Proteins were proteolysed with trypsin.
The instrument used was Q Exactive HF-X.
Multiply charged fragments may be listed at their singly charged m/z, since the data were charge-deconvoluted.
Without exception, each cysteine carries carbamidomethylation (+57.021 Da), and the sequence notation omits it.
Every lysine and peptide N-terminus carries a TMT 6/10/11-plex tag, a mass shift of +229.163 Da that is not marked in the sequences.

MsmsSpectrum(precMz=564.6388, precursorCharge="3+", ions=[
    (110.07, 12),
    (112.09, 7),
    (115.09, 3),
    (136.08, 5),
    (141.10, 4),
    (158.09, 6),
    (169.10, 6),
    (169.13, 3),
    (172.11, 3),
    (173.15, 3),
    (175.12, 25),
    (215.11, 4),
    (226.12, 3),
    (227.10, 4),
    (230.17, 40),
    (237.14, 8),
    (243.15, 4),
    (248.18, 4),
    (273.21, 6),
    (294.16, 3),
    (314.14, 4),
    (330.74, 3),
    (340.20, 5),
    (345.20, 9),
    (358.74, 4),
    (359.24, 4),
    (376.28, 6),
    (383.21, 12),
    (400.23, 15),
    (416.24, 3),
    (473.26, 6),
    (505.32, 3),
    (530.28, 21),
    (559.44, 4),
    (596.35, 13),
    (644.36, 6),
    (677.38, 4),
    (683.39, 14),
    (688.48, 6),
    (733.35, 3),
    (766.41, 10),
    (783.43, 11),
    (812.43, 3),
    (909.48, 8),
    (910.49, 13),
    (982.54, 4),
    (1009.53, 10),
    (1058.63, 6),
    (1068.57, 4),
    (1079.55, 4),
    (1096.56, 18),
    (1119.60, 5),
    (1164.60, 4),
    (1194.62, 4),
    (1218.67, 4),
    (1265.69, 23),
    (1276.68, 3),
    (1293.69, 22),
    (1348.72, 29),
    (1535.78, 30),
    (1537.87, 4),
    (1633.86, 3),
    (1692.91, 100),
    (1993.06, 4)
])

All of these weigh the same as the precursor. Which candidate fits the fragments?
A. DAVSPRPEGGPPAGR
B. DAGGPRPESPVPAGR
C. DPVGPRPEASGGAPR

Option B. Compare the matched b and y ions: 5 for A, 14 for B and 4 for C.

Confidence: 99%
Marked peaks: 175.12 (y1); 400.23 (y4); 596.35 (y6); 683.39 (y7); 812.43 (y8); 909.48 (y9); 1276.68 (y13); 345.20 (b1); 416.24 (b2); 473.26 (b3); 530.28 (b4); 783.43 (b6); 1009.53 (b8); 1096.56 (b9); 158.09 (y1-NH3); 215.11 (y2-NH3); 383.21 (y4-NH3); 766.41 (b6-NH3); 1068.57 (a9); 226.12 (internal PAG); 314.14 (internal PES); 112.09 (R-NH3 immonium); 230.17 (cleaved tag)